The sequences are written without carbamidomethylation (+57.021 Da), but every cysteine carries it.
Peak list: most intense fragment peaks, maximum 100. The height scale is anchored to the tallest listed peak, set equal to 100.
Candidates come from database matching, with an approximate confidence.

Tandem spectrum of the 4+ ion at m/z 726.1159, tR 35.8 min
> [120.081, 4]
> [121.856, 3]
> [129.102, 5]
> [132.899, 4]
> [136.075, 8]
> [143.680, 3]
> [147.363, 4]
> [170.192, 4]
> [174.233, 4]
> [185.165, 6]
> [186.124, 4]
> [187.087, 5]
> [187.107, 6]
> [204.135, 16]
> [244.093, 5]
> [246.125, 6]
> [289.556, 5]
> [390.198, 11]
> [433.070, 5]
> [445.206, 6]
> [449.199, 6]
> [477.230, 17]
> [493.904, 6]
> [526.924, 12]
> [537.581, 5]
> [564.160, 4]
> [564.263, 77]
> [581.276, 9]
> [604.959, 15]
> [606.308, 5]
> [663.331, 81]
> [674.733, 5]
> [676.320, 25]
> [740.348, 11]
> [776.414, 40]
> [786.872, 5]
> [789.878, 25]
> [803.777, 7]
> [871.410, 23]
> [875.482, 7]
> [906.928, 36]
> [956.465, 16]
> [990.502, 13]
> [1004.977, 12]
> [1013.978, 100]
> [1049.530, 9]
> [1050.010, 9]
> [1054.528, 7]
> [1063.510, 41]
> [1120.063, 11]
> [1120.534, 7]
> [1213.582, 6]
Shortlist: {"KDHEKAEFEVHEVYAVDVLVSSGEGK": "strong"}
Modified residues: none
Elemental formula: C128H197N33O44
Cleavages seen: 13 of 25
Organism: Homo sapiens
Precursor neutral mass: 2900.434 Da
Residues whose order the peaks leave open: K1-V10, H11-E12, G23-E24, G25-K26
Fragment assignments:
120.081 immonium F
129.102 y1-H2O
136.075 immonium Y
186.124 y2-H2O
187.087 y4-NH3++
187.107 y2-NH3
204.135 y2
244.093 internal GEG
390.198 y4
477.230 y5
493.904 b12+++
526.924 b13+++
564.263 y6
581.276 b14+++
604.959 b15+++
663.331 y7
676.320 b17+++
740.348 b12++
776.414 y8
789.878 b13++
871.410 b14++
875.482 y9
906.928 b15++
956.465 b16++
990.502 y10
1004.977 b17-H2O++
1013.978 b17++
1063.510 b18++
1120.063 b19++
1213.582 b10

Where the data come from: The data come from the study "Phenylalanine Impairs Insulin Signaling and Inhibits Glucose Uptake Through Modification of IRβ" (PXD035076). Derived from Homo sapiens. Conditions of this sample: strain: HepG2; material: cells; genotype: ectopic expression of FLAG-tagged insulin receptor; extract: anti-FLAG immunoprecipitate of insulin receptor, on-bead trypsin digest. Protease used: trypsin. Spectra were acquired by HCD fragmentation; the instrument was Orbitrap Fusion Lumos.